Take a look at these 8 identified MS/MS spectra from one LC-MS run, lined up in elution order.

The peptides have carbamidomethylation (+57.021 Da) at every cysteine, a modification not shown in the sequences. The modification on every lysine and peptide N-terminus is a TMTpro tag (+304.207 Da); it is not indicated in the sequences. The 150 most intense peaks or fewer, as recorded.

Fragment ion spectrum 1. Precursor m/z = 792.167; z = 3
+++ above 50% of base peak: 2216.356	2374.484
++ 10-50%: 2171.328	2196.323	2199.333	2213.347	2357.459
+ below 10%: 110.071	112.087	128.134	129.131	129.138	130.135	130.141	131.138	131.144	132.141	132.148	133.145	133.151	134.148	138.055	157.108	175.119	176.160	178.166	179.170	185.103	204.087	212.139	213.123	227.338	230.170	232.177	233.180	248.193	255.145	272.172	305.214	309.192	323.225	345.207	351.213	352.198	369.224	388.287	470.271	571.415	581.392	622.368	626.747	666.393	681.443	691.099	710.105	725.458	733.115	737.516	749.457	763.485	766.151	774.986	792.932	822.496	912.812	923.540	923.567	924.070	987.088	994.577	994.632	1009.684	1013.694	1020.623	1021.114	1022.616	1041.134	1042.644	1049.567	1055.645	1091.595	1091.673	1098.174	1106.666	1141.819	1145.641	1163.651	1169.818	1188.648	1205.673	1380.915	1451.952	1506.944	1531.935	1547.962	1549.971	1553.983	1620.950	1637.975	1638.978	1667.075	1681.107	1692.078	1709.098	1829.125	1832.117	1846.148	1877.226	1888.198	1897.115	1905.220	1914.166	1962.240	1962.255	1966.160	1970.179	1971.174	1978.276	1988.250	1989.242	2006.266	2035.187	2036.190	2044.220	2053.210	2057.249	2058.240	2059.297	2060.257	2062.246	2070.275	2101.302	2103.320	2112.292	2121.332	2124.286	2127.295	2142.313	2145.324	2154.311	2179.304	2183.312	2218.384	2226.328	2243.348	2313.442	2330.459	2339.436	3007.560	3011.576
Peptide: KKPNATRPVTPPR
Assignment confidence: good, 90%
What each peak is: imm(R-NH3) at 112.087 | reporter at 128.134 | reporter at 129.131 | reporter at 129.138 | reporter at 130.135 | reporter at 130.141 | reporter at 131.138 | reporter at 131.144 | reporter at 132.141 | reporter at 132.148 | reporter at 133.145 | reporter at 133.151 | reporter at 134.148 | y(1)-H2O at 157.108 | y(1) at 175.119 | y(2)-NH3 at 255.145 | y(2) at 272.172 | intact tag at 305.214 | y(3)-H2O at 351.213 | y(3)-NH3 at 352.198 | y(3) at 369.224 | y(4) at 470.271 | y(6) at 666.393 | b(1) at 737.516 | y(7) at 822.496 | y(8) at 923.540 | y(9) at 994.577 | b(10)-H2O++ at 994.632 | y(10)-NH3 at 1091.595 | b(12)-H2O++ at 1091.673 | a(2) at 1141.819 | b(2) at 1169.818 | y(11)-NH3 at 1188.648 | y(11) at 1205.673 | b(4) at 1380.915 | b(5) at 1451.952 | y(12)-NH3 at 1620.950 | y(12) at 1637.975 | y(12) 13C at 1638.978 | a(7) at 1681.107 | b(7)-NH3 at 1692.078 | b(7) at 1709.098 | a(9) at 1877.226 | b(9)-NH3 at 1888.198 | b(9) at 1905.220 | a(10) at 1978.276 | b(10)-H2O at 1988.250 | b(10)-NH3 at 1989.242 | b(10) at 2006.266 | b(11) at 2103.320 | b(12)-NH3 at 2183.312 | p at 2374.484

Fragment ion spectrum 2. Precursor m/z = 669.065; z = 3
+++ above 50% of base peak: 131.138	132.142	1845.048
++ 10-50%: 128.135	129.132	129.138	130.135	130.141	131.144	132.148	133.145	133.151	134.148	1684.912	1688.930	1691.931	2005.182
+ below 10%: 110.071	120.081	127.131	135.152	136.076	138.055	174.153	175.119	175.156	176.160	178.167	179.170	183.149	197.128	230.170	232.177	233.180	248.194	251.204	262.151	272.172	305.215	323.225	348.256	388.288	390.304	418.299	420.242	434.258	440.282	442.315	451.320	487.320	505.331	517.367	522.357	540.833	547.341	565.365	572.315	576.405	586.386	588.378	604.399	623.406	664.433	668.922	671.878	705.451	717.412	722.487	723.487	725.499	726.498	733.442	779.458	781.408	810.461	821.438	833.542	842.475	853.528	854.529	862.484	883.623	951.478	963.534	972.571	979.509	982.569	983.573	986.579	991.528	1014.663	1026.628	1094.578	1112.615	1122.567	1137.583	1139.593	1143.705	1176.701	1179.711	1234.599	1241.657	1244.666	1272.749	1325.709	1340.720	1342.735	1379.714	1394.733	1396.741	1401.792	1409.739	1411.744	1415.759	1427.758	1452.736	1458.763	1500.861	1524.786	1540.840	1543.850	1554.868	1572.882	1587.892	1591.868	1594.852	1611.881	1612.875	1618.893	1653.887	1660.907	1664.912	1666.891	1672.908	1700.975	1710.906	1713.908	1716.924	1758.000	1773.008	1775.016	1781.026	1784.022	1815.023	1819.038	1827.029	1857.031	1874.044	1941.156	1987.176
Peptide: LSVEEEMKK
Assignment confidence: good, 90%
What each peak is: reporter at 127.131 | reporter at 128.135 | reporter at 129.132 | reporter at 129.138 | reporter at 130.135 | reporter at 130.141 | reporter at 131.138 | reporter at 131.144 | reporter at 132.142 | reporter at 132.148 | reporter at 133.145 | reporter at 133.151 | reporter at 134.148 | reporter at 135.152 | intact tag at 305.215 | a(1) at 390.304 | b(1) at 418.299 | y(2)++ at 442.315 | y(1) at 451.320 | b(2)-H2O at 487.320 | b(2) at 505.331 | a(3) at 576.405 | b(3)-H2O at 586.386 | b(3) at 604.399 | a(4) at 705.451 | b(4) at 733.442 | b(5) at 862.484 | y(2) at 883.623 | a(6) at 963.534 | b(6) at 991.528 | y(3) at 1014.663 | a(7) at 1094.578 | b(7) at 1122.567 | y(4) at 1143.705 | y(5) at 1272.749 | y(6) at 1401.792 | y(7) at 1500.861 | b(8) at 1554.868 | y(8) at 1587.892 | p at 2005.182

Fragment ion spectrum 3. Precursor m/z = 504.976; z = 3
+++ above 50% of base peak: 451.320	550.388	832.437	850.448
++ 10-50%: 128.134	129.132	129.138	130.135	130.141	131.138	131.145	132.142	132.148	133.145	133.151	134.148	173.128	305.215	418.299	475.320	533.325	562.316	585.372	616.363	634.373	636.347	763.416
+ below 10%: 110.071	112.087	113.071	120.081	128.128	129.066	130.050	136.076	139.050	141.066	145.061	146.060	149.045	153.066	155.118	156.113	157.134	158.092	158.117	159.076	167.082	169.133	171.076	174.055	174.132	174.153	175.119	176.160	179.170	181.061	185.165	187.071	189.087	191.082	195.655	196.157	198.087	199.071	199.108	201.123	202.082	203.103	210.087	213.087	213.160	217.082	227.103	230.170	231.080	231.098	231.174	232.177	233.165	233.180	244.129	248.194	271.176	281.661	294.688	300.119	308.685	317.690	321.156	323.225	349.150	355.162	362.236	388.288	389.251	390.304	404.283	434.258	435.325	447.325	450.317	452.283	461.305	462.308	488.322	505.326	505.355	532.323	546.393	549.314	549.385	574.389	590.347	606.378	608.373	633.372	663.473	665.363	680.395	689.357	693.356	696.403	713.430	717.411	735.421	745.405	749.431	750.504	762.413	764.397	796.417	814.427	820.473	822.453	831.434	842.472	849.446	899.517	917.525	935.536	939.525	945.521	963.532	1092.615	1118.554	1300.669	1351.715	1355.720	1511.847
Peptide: LDTESLVK
Assignment confidence: firm, 99%
What each peak is: reporter at 128.128 | reporter at 128.134 | reporter at 129.132 | reporter at 129.138 | reporter at 130.135 | reporter at 130.141 | reporter at 131.138 | reporter at 131.145 | reporter at 132.142 | reporter at 132.148 | reporter at 133.145 | reporter at 133.151 | reporter at 134.148 | int. SL-CO at 173.128 | int. SL-CO 13C at 174.132 | int. LV-CO at 185.165 | int. DT-CO at 189.087 | int. DT-H2O at 199.071 | int. SL at 201.123 | int. TE-CO at 203.103 | int. TE-H2O at 213.087 | int. LV at 213.160 | int. DT at 217.082 | int. TE at 231.098 | intact tag at 305.215 | a(1) at 390.304 | b(1) at 418.299 | y(1) at 451.320 | b(2) at 533.325 | y(2) at 550.388 | a(3) at 606.378 | b(3)-H2O at 616.363 | b(3) at 634.373 | y(3) at 663.473 | a(4) at 735.421 | b(4)-H2O at 745.405 | y(4) at 750.504 | b(4) at 763.416 | a(5) at 822.453 | b(5)-H2O at 832.437 | b(5) at 850.448 | a(6) at 935.536 | b(6)-H2O at 945.521 | b(6) at 963.532
Likely also present: EQMAISGGFIR, charge 3, m/z 504.94; its peaks: y(1) at 175.119 | y(5) at 549.314 | b(2) at 562.316 | y(6) at 636.347 | b(3) at 693.356 | y(7) at 749.431 | b(4) at 764.397 | y(8) at 820.473

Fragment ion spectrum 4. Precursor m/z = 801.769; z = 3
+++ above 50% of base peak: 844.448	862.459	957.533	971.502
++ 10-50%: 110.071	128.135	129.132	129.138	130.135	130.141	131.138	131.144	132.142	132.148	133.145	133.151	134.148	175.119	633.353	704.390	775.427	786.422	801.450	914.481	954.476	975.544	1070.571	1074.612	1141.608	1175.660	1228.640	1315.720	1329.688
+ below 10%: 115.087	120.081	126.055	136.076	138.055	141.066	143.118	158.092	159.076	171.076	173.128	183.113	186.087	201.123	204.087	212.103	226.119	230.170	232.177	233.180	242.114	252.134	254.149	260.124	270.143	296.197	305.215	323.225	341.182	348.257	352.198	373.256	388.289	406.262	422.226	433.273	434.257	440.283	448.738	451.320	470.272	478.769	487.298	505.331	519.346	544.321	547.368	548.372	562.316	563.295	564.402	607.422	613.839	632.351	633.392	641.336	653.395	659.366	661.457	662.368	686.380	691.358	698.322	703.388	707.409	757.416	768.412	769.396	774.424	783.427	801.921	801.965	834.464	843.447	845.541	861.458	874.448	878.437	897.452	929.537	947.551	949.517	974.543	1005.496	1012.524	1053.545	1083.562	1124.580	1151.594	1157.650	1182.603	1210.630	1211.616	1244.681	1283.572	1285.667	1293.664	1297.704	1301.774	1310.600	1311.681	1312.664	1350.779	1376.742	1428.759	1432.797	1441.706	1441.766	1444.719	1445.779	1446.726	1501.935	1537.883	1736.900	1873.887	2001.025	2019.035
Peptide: QEAAASLVTSAVGQQNGNVVR
Assignment confidence: firm, 99%
What each peak is: reporter at 128.135 | reporter at 129.132 | reporter at 129.138 | reporter at 130.135 | reporter at 130.141 | reporter at 131.138 | reporter at 131.144 | reporter at 132.142 | reporter at 132.148 | reporter at 133.145 | reporter at 133.151 | reporter at 134.148 | int. AS-H2O at 141.066 | y(1)-NH3 at 158.092 | int. AS at 159.076 | int. SL-CO at 173.128 | y(1) at 175.119 | int. SL-H2O at 183.113 | int. GQ at 186.087 | int. SL at 201.123 | int. TSA-H2O at 242.114 | int. TSA at 260.124 | intact tag at 305.215 | y(3) at 373.256 | b(1) at 433.273 | y(4)-NH3 at 470.272 | y(4) at 487.298 | y(5) at 544.321 | b(2) at 562.316 | b(3) at 633.353 | y(6)-NH3 at 641.336 | b(4)-H2O at 686.380 | b(4) at 704.390 | b(5)-H2O at 757.416 | y(7)-NH3 at 769.396 | b(5) at 775.427 | y(7) at 786.422 | a(6) at 834.464 | b(6)-H2O at 844.448 | b(6) at 862.459 | y(8)-NH3 at 897.452 | y(8) at 914.481 | a(7) at 947.551 | y(9)-NH3 at 954.476 | b(7)-H2O at 957.533 | y(9) at 971.502 | b(7) at 975.544 | y(10)-NH3 at 1053.545 | y(10) at 1070.571 | b(8) at 1074.612 | y(11)-NH3 at 1124.580 | y(11) at 1141.608 | b(9)-H2O at 1157.650 | b(9) at 1175.660 | y(12)-H2O at 1210.630 | y(12)-NH3 at 1211.616 | y(12) at 1228.640 | b(10)-H2O at 1244.681 | y(13)-H2O at 1311.681 | y(13)-NH3 at 1312.664 | b(11)-H2O at 1315.720 | y(13) at 1329.688 | y(14) at 1428.759 | b(12) at 1432.797

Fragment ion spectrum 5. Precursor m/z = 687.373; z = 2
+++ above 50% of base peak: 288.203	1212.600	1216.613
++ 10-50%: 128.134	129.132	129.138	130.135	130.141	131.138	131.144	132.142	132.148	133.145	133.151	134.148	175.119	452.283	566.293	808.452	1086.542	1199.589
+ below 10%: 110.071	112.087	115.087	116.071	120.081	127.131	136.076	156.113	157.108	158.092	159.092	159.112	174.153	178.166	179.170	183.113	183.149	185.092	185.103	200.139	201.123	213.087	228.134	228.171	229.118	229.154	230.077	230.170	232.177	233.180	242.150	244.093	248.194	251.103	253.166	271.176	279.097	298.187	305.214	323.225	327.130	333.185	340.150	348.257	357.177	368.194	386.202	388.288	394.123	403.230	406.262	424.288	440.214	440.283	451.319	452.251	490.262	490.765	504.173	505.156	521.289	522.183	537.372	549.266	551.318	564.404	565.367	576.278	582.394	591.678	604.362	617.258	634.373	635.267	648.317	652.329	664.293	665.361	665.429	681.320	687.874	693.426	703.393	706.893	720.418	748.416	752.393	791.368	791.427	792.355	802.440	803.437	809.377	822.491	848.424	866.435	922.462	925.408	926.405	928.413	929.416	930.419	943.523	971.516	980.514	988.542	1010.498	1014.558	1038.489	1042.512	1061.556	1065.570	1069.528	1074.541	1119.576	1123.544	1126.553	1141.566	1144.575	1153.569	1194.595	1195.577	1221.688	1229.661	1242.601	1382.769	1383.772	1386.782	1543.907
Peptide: FLQDYDIR
Assignment confidence: firm, 99%
What each peak is: imm(R-NH3) at 112.087 | imm(F) at 120.081 | reporter at 127.131 | reporter at 128.134 | reporter at 129.132 | reporter at 129.138 | reporter at 130.135 | reporter at 130.141 | reporter at 131.138 | reporter at 131.144 | reporter at 132.142 | reporter at 132.148 | reporter at 133.145 | reporter at 133.151 | reporter at 134.148 | imm(Y) at 136.076 | y(1)-H2O at 157.108 | y(1)-NH3 at 158.092 | y(1) at 175.119 | int. DI-CO at 201.123 | int. DI at 229.118 | int. LQ at 242.150 | int. QD at 244.093 | int. DY-CO at 251.103 | y(2)-NH3 at 271.176 | int. DY at 279.097 | y(2) at 288.203 | intact tag at 305.214 | int. LQD at 357.177 | y(3)-NH3 at 386.202 | int. DYD at 394.123 | y(3) at 403.230 | a(1) at 424.288 | b(1) at 452.283 | int. QDYD at 522.183 | a(2) at 537.372 | y(4)-NH3 at 549.266 | b(2) at 565.367 | y(4) at 566.293 | y(5)-NH3 at 664.293 | a(3) at 665.429 | y(5) at 681.320 | b(3) at 693.426 | y(6)-H2O at 791.368 | b(4)-NH3 at 791.427 | y(6)-NH3 at 792.355 | b(4) at 808.452 | y(6) at 809.377 | y(7) at 922.462 | a(5) at 943.523 | b(5) at 971.516 | b(6) at 1086.542

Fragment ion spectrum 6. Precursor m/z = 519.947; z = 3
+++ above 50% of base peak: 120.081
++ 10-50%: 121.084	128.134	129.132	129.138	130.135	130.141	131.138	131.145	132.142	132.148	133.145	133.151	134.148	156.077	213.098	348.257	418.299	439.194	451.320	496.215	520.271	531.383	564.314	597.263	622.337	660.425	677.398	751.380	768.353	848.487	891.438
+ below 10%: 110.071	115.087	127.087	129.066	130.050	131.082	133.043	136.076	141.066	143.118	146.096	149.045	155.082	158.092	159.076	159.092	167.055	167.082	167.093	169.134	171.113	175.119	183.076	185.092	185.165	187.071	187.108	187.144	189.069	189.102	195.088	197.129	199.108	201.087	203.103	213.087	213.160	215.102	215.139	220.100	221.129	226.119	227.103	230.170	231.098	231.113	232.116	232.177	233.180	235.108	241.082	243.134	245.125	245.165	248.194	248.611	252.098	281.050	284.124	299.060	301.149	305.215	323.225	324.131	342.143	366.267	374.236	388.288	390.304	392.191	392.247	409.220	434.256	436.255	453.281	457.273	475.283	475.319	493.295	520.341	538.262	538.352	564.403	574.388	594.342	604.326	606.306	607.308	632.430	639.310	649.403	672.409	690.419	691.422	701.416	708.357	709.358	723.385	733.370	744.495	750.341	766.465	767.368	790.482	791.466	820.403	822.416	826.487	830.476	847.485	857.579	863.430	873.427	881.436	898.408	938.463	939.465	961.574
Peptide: MQLLETEFSR
Assignment confidence: firm, 99%
What each peak is: imm(F) at 120.081 | imm(F) 13C at 121.084 | reporter at 128.134 | reporter at 129.132 | reporter at 129.138 | reporter at 130.135 | reporter at 130.141 | reporter at 131.138 | reporter at 131.145 | reporter at 132.142 | reporter at 132.148 | reporter at 133.145 | reporter at 133.151 | reporter at 134.148 | y(1)-NH3 at 158.092 | y(1) at 175.119 | y(2)-NH3 at 245.125 | intact tag at 305.215 | y(3)-NH3 at 392.191 | y(3) at 409.220 | b(1) at 436.255 | y(4) at 538.262 | b(2) at 564.314 | y(5) at 639.310 | a(3) at 649.403 | b(3) at 677.398 | y(6)-H2O at 750.341 | y(6) at 768.353 | b(4) at 790.482 | y(7)-H2O at 863.430 | y(7) at 881.436

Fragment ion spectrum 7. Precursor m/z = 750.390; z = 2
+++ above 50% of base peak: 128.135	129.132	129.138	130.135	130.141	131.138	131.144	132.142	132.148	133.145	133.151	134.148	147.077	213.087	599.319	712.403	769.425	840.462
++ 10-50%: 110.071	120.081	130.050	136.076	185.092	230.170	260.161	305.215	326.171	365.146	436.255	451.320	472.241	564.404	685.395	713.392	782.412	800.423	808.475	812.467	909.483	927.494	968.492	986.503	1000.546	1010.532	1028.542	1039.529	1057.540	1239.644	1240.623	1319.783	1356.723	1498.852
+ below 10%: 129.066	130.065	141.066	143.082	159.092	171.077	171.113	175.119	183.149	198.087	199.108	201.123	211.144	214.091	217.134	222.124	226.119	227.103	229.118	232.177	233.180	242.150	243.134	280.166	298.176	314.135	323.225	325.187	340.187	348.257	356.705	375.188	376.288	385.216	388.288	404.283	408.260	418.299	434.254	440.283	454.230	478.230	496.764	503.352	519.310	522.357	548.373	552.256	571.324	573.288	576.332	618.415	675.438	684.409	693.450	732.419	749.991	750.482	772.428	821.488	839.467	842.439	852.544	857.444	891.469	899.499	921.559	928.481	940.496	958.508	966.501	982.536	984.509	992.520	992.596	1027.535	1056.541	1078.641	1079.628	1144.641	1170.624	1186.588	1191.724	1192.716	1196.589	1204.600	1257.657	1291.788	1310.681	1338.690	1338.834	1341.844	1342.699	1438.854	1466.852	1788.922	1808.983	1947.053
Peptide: MYLGASTPDLQ
Assignment confidence: firm, 99%
What each peak is: reporter at 128.135 | y(1)-H2O at 129.066 | reporter at 129.132 | reporter at 129.138 | reporter at 130.135 | reporter at 130.141 | reporter at 131.138 | reporter at 131.144 | reporter at 132.142 | reporter at 132.148 | reporter at 133.145 | reporter at 133.151 | reporter at 134.148 | imm(Y) at 136.076 | y(1) at 147.077 | int. LG at 171.113 | int. PD-CO at 185.092 | int. TP at 199.108 | int. DL-CO at 201.123 | int. PD at 213.087 | int. PD 13C at 214.091 | int. DL at 229.118 | y(2)-H2O at 242.150 | y(2)-NH3 at 243.134 | y(2) at 260.161 | intact tag at 305.215 | int. TPD at 314.135 | int. PDL at 326.171 | y(3) at 375.188 | a(1) at 408.260 | b(1) at 436.255 | y(4)-H2O at 454.230 | y(4) at 472.241 | a(2) at 571.324 | y(5) at 573.288 | b(2) at 599.319 | a(3) at 684.409 | b(3) at 712.403 | b(4) at 769.425 | a(5) at 812.467 | b(5) at 840.462 | a(6) at 899.499 | b(6)-H2O at 909.483 | b(6) at 927.494 | a(7) at 1000.546 | b(7)-H2O at 1010.532 | b(7) at 1028.542 | b(9) at 1240.623
Likely also present: VDGHSWALSAIDELK, charge 3, m/z 750.42; its peaks: y(1) at 451.320 | b(2) at 519.310 | y(2) at 564.404 | b(3) at 576.332 | y(3) at 693.450 | b(4) at 713.392 | b(5) at 800.423 | y(4) at 808.475 | y(5) at 921.559 | b(6) at 986.503 | y(6) at 992.596 | b(7) at 1057.540 | y(7) at 1079.628 | b(8) at 1170.624 | y(8) at 1192.716 | b(9) at 1257.657

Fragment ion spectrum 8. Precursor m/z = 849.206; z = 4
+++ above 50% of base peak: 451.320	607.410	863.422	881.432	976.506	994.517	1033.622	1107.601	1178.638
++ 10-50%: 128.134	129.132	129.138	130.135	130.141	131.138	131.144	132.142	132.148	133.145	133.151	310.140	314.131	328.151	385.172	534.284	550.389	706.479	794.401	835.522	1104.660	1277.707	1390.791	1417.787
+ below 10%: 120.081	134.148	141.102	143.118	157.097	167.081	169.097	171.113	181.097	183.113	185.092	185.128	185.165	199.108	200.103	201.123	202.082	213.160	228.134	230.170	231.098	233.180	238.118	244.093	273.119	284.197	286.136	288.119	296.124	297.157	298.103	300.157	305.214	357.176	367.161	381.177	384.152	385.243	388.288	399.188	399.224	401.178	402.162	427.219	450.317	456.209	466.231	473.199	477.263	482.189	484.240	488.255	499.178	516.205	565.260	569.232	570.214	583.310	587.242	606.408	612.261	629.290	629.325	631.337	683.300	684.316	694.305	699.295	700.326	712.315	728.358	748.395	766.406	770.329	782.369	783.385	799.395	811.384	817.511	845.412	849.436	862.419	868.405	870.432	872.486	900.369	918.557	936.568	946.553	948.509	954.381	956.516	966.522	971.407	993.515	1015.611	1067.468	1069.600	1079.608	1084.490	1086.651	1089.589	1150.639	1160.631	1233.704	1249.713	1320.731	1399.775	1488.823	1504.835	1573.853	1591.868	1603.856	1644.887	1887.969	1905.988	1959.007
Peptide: GDGPYSLIAVINSAQDAPSEAPTEVGVK
Assignment confidence: firm, 99%
What each peak is: reporter at 128.134 | reporter at 129.132 | reporter at 129.138 | reporter at 130.135 | reporter at 130.141 | reporter at 131.138 | reporter at 131.144 | reporter at 132.142 | reporter at 132.148 | reporter at 133.145 | reporter at 133.151 | reporter at 134.148 | int. AP-CO at 141.102 | int. AV-CO at 143.118 | int. VG at 157.097 | int. PS-H2O at 167.081 | int. AP at 169.097 | int. AV at 171.113 | int. PT-H2O at 181.097 | int. SL-H2O at 183.113 | int. PS at 185.092 | int. IA at 185.128 | int. VI-CO at 185.165 | int. PT at 199.108 | int. AQ at 200.103 | int. SL at 201.123 | int. NS at 202.082 | int. VI at 213.160 | int. IN at 228.134 | int. TE at 231.098 | int. QD at 244.093 | int. NSA at 273.119 | int. IAV at 284.197 | int. SEA at 288.119 | intact tag at 305.214 | int. PTE-H2O at 310.140 | int. PTE at 328.151 | int. APSE at 385.172 | int. SLIA at 385.243 | int. EAPT at 399.188 | int. NSAQ at 401.178 | int. SAQD at 402.162 | int. PTEV at 427.219 | y(1) at 451.320 | b(2) at 477.263 | int. PTEVG at 484.240 | b(3) at 534.284 | y(2) at 550.389 | int. PTEVGV at 583.310 | y(3) at 607.410 | b(4) at 631.337 | y(4) at 706.479 | a(5) at 766.406 | b(5) at 794.401 | y(5)-H2O at 817.511 | y(5) at 835.522 | b(6)-H2O at 863.422 | b(6) at 881.432 | y(6)-H2O at 918.557 | y(6) at 936.568 | a(7) at 966.522 | b(7)-H2O at 976.506 | y(17)-H2O++ at 993.515 | b(7) at 994.517 | y(7)-H2O at 1015.611 | y(7) at 1033.622 | a(8) at 1079.608 | y(8)-H2O at 1086.651 | b(8)-H2O at 1089.589 | y(8) at 1104.660 | b(8) at 1107.601 | a(9) at 1150.639 | b(9)-H2O at 1160.631 | b(9) at 1178.638 | y(9) at 1233.704 | a(10) at 1249.713 | b(10) at 1277.707 | y(10) at 1320.731 | b(11) at 1390.791 | y(11)-H2O at 1399.775 | y(11) at 1417.787 | y(12) at 1488.823 | b(12) at 1504.835 | b(13)-H2O at 1573.853 | b(13) at 1591.868 | y(13) at 1603.856 | b(14)-H2O at 1644.887 | b(16)-H2O at 1887.969 | b(16) at 1905.988 | b(17)-H2O at 1959.007

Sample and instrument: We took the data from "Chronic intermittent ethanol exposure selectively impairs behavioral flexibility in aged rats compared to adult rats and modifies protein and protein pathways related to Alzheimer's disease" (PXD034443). Taxon: Rattus norvegicus. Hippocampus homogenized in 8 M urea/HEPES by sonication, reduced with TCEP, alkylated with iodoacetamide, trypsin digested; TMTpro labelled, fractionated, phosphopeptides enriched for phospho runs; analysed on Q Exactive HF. Experimental condition: material: hippocampus; time: aged (70 weeks old at start); tmt mix: ethanol gavage and water gavage rats; fraction: 3. Proteins were digested with trypsin. Note that the instrument was Q Exactive HF.